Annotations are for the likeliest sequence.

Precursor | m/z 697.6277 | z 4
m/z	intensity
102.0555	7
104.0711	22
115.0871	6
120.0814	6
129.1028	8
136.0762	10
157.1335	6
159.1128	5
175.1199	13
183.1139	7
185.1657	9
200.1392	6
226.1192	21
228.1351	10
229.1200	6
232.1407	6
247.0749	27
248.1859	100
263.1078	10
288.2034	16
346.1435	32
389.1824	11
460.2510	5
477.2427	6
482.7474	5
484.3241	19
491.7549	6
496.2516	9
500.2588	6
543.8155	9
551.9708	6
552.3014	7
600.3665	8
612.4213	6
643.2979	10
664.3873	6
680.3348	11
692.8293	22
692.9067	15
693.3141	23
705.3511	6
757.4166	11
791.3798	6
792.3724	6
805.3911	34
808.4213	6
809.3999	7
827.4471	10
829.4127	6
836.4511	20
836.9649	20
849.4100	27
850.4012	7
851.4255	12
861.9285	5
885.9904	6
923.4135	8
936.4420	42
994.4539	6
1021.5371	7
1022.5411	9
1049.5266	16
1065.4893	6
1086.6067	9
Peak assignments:
  102.0555 immonium E
  175.1199 y1
  200.1392 a2
  228.1351 b2
  288.2034 y2
  484.3241 y4
  500.2588 b10-H2O 2+
  543.8155 y10 2+
  600.3665 y11 2+
  612.4213 y5
  664.3873 y13 2+
  692.9067 y14 2+
  757.4166 y15 2+
  827.4471 y17-H2O 2+
  836.4511 y17 2+
  851.4255 b18 2+
  885.9904 y18 2+
  1086.6067 y10
Best match: QVVKDTTSASVGTEGGALSSSNVKPVLR 90%
Elemental formula: C117H203N35O43
Intensity explained: 23%
Cleavages seen: 12 of 27
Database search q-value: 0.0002
Protein match: HTH OST-type domain-containing protein (AXG93_3802s1050, A0A176VIK3)
Location: 368-395
Further peaks fit a co-eluting peptide: MDVLSGSDIASGSR (2+, m/z 697.83): b2 247.0749, b3 346.1435, y5 477.2427, y7 705.3511, y9 849.4100, y10 936.4420, y11 1049.5266

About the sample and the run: Taxonomy: Marchantia polymorpha. The protease here was trypsin. Tandem mass spectra were obtained on Q Exactive by means of HCD fragmentation.